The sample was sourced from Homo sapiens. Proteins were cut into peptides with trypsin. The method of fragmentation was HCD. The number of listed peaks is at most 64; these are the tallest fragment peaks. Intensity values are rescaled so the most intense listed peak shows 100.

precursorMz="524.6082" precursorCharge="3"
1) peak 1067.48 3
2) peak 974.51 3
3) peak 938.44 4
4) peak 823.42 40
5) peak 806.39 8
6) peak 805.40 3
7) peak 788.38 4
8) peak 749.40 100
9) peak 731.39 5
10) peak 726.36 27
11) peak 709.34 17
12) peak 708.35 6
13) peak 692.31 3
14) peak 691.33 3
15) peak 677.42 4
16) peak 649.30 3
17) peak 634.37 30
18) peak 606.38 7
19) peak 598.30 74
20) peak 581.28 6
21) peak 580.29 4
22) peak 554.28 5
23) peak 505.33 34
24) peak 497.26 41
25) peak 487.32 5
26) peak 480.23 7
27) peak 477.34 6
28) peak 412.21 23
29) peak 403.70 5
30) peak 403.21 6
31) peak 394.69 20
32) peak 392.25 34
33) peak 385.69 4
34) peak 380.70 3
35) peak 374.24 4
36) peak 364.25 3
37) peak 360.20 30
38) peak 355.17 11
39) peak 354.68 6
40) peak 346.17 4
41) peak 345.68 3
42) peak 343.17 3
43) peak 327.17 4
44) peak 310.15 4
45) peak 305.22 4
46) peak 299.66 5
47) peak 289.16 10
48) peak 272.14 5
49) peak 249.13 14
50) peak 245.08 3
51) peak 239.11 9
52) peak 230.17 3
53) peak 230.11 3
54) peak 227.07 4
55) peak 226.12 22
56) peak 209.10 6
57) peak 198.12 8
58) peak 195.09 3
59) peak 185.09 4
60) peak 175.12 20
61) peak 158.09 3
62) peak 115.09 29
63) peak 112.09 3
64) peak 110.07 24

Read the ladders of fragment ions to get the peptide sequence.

Since the precursor at m/z 524.6082 has charge 3+, its neutral mass is 1570.803 Da.

y-ion series, C-terminus onward, starting at 19.018 (water plus a proton):
y1 175.12: +156.10 = R
y2 289.16: +114.04 = N
y3 360.20: +71.04 = A
y4 497.26: +137.06 = H
y5 598.30: +101.04 = T
y6 726.36: +128.06 = Q
y7 823.42: +97.06 = P
y8 938.44: +115.02 = D
y9 1067.48: +129.04 = E
Gap between the last y ion and the whole peptide (MH+): 504.33 = a gap that may be L/I + S, or T + V, after taking off the terminal +304.21 (this step gives no order)

Series: b; read from: N-terminus; start: a proton (1.007):
b1 392.25: +391.24 = S with the terminal +304.21
b2 505.33: +113.08 = L/I
b3 634.37: +129.04 = E
b4 749.40: +115.03 = D
b6 974.51: +225.11 = a gap that may be P + Q (this step gives no order)

Match = [+304.2071]-SLEDPQTHANR, mass (calc.) = 1570.802 Da. These steps cannot tell L from I.

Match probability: 99%
Fragment assignments:
110.07 immonium H
112.09 immonium R-NH3
158.09 y(1)-NH3
175.12 y(1)
198.12 int PQ-CO
209.10 int HA
226.12 int PQ
227.07 int ED-H2O
230.11 int QT
239.11 int TH
245.08 int ED
249.13 y(4) 2+
272.14 y(2)-NH3
289.16 y(2)
299.66 y(5) 2+
305.22 whole tag
310.15 int THA
327.17 int PQT
343.17 y(3)-NH3
354.68 y(6)-H2O 2+
355.17 y(6)-NH3 2+
360.20 y(3)
364.25 a(1)
392.25 b(1)
403.21 y(7)-H2O 2+
403.70 y(7)-NH3 2+
412.21 y(7) 2+
477.34 a(2)
480.23 y(4)-NH3
487.32 b(2)-H2O
497.26 y(4)
505.33 b(2)
580.29 y(5)-H2O
581.28 y(5)-NH3
598.30 y(5)
606.38 a(3)
634.37 b(3)
649.30 int PQTHAN
708.35 y(6)-H2O
709.34 y(6)-NH3
726.36 y(6)
731.39 b(4)-H2O
749.40 b(4)
805.40 y(7)-H2O
806.39 y(7)-NH3
823.42 y(7)
938.44 y(8)
974.51 b(6)
1067.48 y(9)